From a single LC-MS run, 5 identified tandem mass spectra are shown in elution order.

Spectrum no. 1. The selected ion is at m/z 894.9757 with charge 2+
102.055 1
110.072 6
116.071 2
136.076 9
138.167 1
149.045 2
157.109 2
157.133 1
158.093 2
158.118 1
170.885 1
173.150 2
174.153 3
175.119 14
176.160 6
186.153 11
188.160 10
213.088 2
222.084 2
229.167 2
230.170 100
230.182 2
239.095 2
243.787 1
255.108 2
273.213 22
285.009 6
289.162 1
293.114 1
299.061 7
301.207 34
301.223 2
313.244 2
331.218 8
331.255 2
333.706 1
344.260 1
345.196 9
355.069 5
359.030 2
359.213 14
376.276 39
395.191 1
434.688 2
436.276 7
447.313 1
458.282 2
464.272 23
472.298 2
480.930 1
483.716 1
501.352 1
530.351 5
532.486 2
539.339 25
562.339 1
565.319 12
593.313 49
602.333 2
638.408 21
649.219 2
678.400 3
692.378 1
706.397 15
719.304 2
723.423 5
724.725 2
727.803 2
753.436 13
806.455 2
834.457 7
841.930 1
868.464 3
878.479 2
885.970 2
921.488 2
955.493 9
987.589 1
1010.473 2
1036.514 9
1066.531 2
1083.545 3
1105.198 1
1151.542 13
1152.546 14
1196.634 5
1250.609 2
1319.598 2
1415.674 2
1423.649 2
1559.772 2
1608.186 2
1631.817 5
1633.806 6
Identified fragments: 376.276 (y1 +K(tmt)), 539.339 (y2 +Y), 638.408 (y3 +V), 753.436 (y4 +N(deam)), 868.464 (y5 +D), 955.493 (y6 +S), 1083.545 (y7 +Q), 1196.634 (y8 +L), 301.207 (b1 +(tmt)-A), 464.272 (b2 +Y), 593.313 (b3 +E), 706.397 (b4 +L), 834.457 (b5 +Q), 921.488 (b6 +S), 1036.514 (b7 +D), 1151.542 (b8 +N(deam)), 1250.609 (b9 +V), 1066.531 (y7-NH3), 273.213 (a1), 436.276 (a2), 565.319 (a3), 678.400 (a4), 885.970 (precursor-H2O++), 293.114 (internal-YE), 102.055 (imm. E), 136.076 (imm. Y), 230.170 (intact tag), 1152.546 (b8 isotope)
Assignment: (tmt)-AYELQSDN(deam)VYK(tmt)
Chance of being right: 99%

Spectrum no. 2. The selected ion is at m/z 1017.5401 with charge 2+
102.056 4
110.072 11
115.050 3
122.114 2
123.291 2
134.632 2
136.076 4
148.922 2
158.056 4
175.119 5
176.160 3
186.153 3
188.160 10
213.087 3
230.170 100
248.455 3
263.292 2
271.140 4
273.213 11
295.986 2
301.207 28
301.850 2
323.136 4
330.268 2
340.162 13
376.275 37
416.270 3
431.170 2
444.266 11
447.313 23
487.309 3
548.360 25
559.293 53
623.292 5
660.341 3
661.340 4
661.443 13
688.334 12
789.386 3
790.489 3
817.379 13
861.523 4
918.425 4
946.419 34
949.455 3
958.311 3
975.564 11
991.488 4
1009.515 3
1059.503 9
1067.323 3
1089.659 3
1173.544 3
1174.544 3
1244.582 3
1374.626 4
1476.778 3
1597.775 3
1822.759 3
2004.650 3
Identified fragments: 376.275 (y1 +K(tmt)), 447.313 (y2 +A), 548.360 (y3 +T), 661.443 (y4 +L), 790.489 (y5 +E), 861.523 (y6 +A), 975.564 (y7 +N), 301.207 (b1 +(tmt)-A), 444.266 (b2 +E(me)), 559.293 (b3 +D), 688.334 (b4 +E), 817.379 (b5 +E), 946.419 (b6 +E), 1059.503 (b7 +I), 1173.544 (b8 +N), 1244.582 (b9 +A), 273.213 (a1), 416.270 (a2), 660.341 (a4), 789.386 (a5), 918.425 (a6), 102.056 (imm. E), 230.170 (intact tag), 1174.544 (b8 isotope)
Assignment: (tmt)-AE(me)DEEEINAELTAK(tmt)
Chance of being right: 90%

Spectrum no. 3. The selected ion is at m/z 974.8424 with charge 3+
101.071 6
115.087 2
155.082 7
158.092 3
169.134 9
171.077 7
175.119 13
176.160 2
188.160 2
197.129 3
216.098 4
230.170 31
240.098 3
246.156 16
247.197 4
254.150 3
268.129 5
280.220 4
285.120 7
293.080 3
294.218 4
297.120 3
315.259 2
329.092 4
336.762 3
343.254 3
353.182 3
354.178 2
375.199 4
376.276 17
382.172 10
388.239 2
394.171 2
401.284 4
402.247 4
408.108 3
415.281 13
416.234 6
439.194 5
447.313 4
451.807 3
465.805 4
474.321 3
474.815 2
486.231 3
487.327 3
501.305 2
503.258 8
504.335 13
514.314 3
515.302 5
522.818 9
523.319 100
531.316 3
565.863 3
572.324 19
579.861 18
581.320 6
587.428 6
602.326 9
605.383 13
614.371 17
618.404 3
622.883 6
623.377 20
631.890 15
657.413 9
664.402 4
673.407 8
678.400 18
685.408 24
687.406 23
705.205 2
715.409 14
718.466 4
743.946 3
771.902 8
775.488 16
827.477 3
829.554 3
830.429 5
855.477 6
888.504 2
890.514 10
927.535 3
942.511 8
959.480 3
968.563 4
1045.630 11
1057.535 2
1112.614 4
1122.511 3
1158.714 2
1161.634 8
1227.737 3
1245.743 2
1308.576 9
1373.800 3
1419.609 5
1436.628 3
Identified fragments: 175.119 (y1 +R), 246.156 (y2 +A), 375.199 (y3 +E), 503.258 (y4 +Q), 602.326 (y5 +V), 715.409 (y6 +I), 830.429 (y7 +D), 959.480 (y8 +E), 1122.511 (y9 +M(diox)), 1308.576 (y11 +GE), 1436.628 (y12 +Q), 587.428 (b1 +(tmt)-K(tmt)), 294.218 (b1++), 829.554 (b3 +LE), 415.281 (b3++), 465.805 (b4++ +T), 1045.630 (b5 +D), 523.319 (b5++), 1158.714 (b6 +I), 579.861 (b6++), 1245.743 (b7 +S), 623.377 (b7++), 1373.800 (b8 +Q), 687.406 (b8++), 743.946 (b9++ +I), 158.092 (y1-NH3), 486.231 (y4-NH3), 1419.609 (y12-NH3), 514.314 (b5-H2O++), 1227.737 (b7-H2O), 614.371 (b7-H2O++), 678.400 (b8-H2O++), 827.477 (b11-H2O++), 216.098 (internal-SQ), 293.080 (internal-EM(diox)), 408.108 (internal-M(diox)ED), 101.071 (imm. Q), 230.170 (intact tag)
Assignment: (tmt)-K(tmt)LETDISQIQGEM(diox)EDIVQEAR
Chance of being right: 90%

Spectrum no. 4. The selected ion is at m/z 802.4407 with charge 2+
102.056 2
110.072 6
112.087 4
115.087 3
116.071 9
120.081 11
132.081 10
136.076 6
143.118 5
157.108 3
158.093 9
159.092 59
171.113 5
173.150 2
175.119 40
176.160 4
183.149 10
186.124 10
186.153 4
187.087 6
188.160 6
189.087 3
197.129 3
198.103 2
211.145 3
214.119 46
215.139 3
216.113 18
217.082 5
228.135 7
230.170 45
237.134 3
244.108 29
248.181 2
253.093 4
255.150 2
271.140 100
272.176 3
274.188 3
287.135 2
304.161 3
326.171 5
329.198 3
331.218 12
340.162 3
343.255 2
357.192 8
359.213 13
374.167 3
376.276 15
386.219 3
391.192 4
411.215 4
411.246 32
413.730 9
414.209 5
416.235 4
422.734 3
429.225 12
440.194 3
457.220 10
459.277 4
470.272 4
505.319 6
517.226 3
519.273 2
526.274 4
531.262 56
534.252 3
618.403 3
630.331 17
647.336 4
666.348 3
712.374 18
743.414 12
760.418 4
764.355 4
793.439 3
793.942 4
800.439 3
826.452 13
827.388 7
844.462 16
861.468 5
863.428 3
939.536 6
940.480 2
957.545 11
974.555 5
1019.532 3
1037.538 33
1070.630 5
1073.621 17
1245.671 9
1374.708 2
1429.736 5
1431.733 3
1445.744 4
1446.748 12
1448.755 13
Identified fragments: 175.119 (y1 +R), 304.161 (y2 +E), 391.192 (y3 +S), 534.252 (y4 +E(me)), 647.336 (y5 +L), 760.418 (y6 +L), 861.468 (y7 +T), 974.555 (y8 +L), 1073.621 (y9 +V), 1245.671 (y11 +GD), 359.213 (b1 +(tmt)-E), 416.235 (b2 +G), 531.262 (b3 +D), 630.331 (b4 +V), 743.414 (b5 +L), 844.462 (b6 +T), 957.545 (b7 +L), 1070.630 (b8 +L), 157.108 (y1-H2O), 158.093 (y1-NH3), 287.135 (y2-NH3), 374.167 (y3-NH3), 517.226 (y4-NH3), 826.452 (b6-H2O), 939.536 (b7-H2O), 331.218 (a1), 793.439 (precursor-H2O++), 102.056 (imm. E), 112.087 (imm. R-NH3), 230.170 (intact tag), 793.942 (precursor-H2O++ isotope)
Assignment: (tmt)-EGDVLTLLE(me)SER
Chance of being right: 90%

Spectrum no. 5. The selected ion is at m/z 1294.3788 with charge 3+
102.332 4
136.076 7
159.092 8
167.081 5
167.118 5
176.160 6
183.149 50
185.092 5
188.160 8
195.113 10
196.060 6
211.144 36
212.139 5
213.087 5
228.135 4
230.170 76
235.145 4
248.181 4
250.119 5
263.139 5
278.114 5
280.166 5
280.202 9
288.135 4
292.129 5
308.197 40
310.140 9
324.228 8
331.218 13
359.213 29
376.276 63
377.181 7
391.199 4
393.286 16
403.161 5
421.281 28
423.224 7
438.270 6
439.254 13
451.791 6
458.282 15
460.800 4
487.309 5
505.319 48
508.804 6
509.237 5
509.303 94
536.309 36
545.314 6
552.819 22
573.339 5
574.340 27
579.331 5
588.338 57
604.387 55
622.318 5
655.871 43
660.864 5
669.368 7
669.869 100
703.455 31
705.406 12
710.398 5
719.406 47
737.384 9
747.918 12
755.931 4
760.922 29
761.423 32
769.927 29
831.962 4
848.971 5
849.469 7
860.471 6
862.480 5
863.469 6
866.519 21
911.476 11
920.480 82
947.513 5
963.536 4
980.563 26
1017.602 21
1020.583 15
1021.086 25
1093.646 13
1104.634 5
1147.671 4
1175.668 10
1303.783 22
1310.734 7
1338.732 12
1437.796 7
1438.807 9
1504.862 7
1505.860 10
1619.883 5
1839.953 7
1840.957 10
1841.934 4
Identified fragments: 376.276 (y1 +K(tmt)), 505.319 (y2 +E), 604.387 (y3 +V), 703.455 (y4 +V), 866.519 (y5 +Y), 980.563 (y6 +N), 1093.646 (y7 +I), 1303.783 (y9 +PI), 1504.862 (y12 +GGS), 1619.883 (y13 +D), 1020.583 (y17++), 359.213 (b1 +(tmt)-E), 458.282 (b2 +V), 545.314 (b3 +S), 451.791 (b4++ +K(tmt)), 1017.602 (b5 +D), 509.303 (b5++), 1104.634 (b6 +S), 552.819 (b6++), 1175.668 (b7 +A), 588.338 (b7++), 1338.732 (b8 +Y), 669.869 (b8++), 1437.796 (b9 +V), 719.406 (b9++), 769.927 (b10++ +T), 1839.953 (b12 +WD), 920.480 (b12++), 487.309 (y2-H2O), 963.536 (y6-NH3), 579.331 (b7-H2O++), 660.864 (b8-H2O++), 710.398 (b9-H2O++), 760.922 (b10-H2O++), 911.476 (b12-H2O++), 331.218 (a1), 1147.671 (a7), 1310.734 (a8), 167.081 (internal-SP-H2O), 167.118 (internal-PP-CO), 183.149 (internal-PI-CO), 185.092 (internal-SP), 195.113 (internal-PP), 211.144 (internal-PI), 213.087 (internal-DP), 228.135 (internal-IN), 235.145 (internal-YV-CO), 250.119 (internal-NY-CO), 263.139 (internal-YV), 278.114 (internal-NY), 288.135 (internal-TW), 308.197 (internal-PPI), 310.140 (internal-DPP), 324.228 (internal-PII), 377.181 (internal-NYV), 391.199 (internal-INY), 403.161 (internal-TWD), 421.281 (internal-PPII), 423.224 (internal-DPPI), 438.270 (internal-PIIN), 439.254 (internal-PIID), 536.309 (internal-PPIID), 136.076 (imm. Y), 159.092 (imm. W), 230.170 (intact tag), 761.423 (b10-H2O++ isotope), 1021.086 (y17++ isotope), 1438.807 (b9 isotope), 1505.860 (y12 isotope), 1840.957 (b12 isotope)
Assignment: (tmt)-EVSK(tmt)DSAYVTWDPPIIDGGSPIINYVVEK(tmt) at M+2
Chance of being right: 99%

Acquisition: Origin (species): Mus musculus. Sample details: strain: C57BL/6 background; material: tibialis anterior muscle; health: mixed: healthy and Duchenne muscular dystrophy models; time: 80 weeks of age; multiplexed genotypes: wild type, mdx, mdx52 (3 mice each); fraction: IEF fraction 22. Protein digestion was performed with trypsin. MS2 spectra: HCD, acquired on Q Exactive.